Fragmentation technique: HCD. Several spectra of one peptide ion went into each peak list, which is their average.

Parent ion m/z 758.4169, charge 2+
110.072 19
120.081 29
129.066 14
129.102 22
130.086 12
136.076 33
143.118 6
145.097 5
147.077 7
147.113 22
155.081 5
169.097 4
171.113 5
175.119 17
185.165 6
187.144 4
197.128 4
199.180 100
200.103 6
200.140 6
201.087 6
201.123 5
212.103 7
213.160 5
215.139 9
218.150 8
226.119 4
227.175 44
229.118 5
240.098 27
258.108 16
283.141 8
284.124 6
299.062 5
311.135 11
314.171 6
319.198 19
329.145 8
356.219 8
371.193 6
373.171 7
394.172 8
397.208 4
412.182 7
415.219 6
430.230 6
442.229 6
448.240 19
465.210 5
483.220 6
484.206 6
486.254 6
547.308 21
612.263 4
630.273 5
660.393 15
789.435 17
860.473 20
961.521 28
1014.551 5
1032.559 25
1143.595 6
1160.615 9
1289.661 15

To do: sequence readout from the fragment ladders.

Precursor: m/z 758.4169; charge: 2+; neutral mass: 1514.819 Da.

y series, reading in from the C-terminus, initial value water plus a proton (19.018):
y1 147.113: +128.095 = K
y2 218.150: +71.037 = A
y3 319.198: +101.048 = T
y4 448.240: +129.042 = E
y5 547.308: +99.068 = V
y6 660.393: +113.085 = L/I
y7 789.435: +129.042 = E
y8 860.473: +71.038 = A
y9 961.521: +101.048 = T
y10 1032.559: +71.038 = A
y11 1160.615: +128.056 = Q
y12 1289.661: +129.046 = tentatively E
MH+ exceeds the last y ion by 226.17, corresponding to tentatively L/I + L/I

The b series is read from the N-terminus and starts from a proton (1.007):
b2 227.175: +226.168 = tentatively L/I + L/I
b3 356.219: +129.044 = tentatively E

Partial sequence: [226.168][129.044]QATAELVETAK. L stands for leucine or isoleucine, which have the same mass.

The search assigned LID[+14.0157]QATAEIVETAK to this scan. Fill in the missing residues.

226.168 Da is LI, whose residues add up to 226.168.
129.044 Da is D[+14.0157], whose residues add up to 129.043.
Calculated mass 1514.819 Da; observed 1514.819 Da.

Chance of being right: 99%
Annotation:
| m/z | ion |
|---|---|
| 129.102 | y1-H2O |
| 130.086 | y1-NH3 |
| 147.113 | y1 |
| 185.165 | int IV-CO |
| 199.180 | a2 |
| 200.103 | int QA |
| 200.140 | y2-H2O |
| 201.087 | int AE |
| 201.123 | y2-NH3 |
| 213.160 | int IV |
| 218.150 | y2 |
| 227.175 | b2 |
| 229.118 | int VE |
| 258.108 | int D[+14.0157]Q |
| 314.171 | int AEI |
| 319.198 | y3 |
| 329.145 | int D[+14.0157]QA |
| 356.219 | b3 |
| 371.193 | int ID[+14.0157]Q |
| 373.171 | int ATAE |
| 415.219 | int TAEI |
| 430.230 | y4-H2O |
| 442.229 | int ID[+14.0157]QA |
| 448.240 | y4 |
| 547.308 | y5 |
| 660.393 | y6 |
| 789.435 | y7 |
| 860.473 | y8 |
| 961.521 | y9 |
| 1014.551 | y10-H2O |
| 1032.559 | y10 |
| 1143.595 | y11-NH3 |
| 1160.615 | y11 |
| 1289.661 | y12 |